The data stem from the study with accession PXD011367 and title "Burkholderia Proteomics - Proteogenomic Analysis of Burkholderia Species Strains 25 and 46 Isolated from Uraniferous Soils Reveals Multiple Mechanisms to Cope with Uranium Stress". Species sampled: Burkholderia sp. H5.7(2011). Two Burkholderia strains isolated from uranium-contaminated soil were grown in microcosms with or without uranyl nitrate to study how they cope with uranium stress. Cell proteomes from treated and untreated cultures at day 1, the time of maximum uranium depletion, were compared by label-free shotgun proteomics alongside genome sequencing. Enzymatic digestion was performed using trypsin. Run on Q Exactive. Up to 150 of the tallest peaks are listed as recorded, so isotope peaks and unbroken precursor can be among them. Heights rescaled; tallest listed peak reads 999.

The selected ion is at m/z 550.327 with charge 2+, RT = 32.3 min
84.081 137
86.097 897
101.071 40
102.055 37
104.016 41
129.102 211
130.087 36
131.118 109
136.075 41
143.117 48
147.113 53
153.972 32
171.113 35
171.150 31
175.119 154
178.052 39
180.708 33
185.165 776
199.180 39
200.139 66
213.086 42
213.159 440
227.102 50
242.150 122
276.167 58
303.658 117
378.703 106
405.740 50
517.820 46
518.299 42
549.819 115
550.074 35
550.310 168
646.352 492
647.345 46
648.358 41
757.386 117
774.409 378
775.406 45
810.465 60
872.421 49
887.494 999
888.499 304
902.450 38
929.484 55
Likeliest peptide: VILQQEITR (prob. 0.99)
Chemical formula: C48H86N14O15 | Monoisotopic mass: 1098.6397 Da | Explained intensity: 72% | Bonds covered: 5 of 8
Assignments:
y7: 887.494
immonium L/I: 86.097
a2: 185.165
y5: 646.352
b2: 213.159
y6: 774.409
y7 isotope: 888.499
y1: 175.119
int LQ: 242.150
y6-NH3: 757.386
y6-H2O++: 378.703
y2: 276.167
y6 isotope: 775.406
immonium Q: 101.071
immonium E: 102.055